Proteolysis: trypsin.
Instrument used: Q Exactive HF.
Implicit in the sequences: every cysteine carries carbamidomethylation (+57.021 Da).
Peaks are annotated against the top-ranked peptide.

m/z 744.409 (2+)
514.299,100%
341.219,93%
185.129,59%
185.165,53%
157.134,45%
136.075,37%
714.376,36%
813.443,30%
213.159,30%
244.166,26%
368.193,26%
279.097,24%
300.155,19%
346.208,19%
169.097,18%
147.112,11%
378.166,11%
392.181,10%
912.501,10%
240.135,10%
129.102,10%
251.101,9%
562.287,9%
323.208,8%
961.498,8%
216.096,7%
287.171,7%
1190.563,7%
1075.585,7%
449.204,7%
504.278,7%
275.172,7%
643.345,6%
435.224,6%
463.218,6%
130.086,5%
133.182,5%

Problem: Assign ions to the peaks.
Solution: y5 = 514.30, b2 = 185.13, a2 = 157.13, immonium Y = 136.08, y7 = 714.38, y8 = 813.44, int. PAAQ = 368.19, int. DY = 279.10, int. AID = 300.16, y3 = 346.21, int. PA = 169.10, y1 = 147.11, int. DYV = 378.17, int. IDY = 392.18, int. PAA = 240.14, y1-H2O = 129.10, int. DY-CO = 251.10, y10 = 1075.59, y2 = 275.17, y6 = 643.35, int. AIDY = 463.22, y1-NH3 = 130.09

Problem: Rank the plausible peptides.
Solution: IAIDYVVAEPAAQK
Match confidence: 99%

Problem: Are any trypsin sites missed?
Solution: No, none.

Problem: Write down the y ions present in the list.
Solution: y1, y2, y3, y5, y6, y7, y8 and y10.

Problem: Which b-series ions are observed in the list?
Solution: b2.

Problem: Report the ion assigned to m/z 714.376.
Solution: The ion observed at m/z 714.376 is y7. It represents the last 7 residues (AEPAAQK), charge 1+.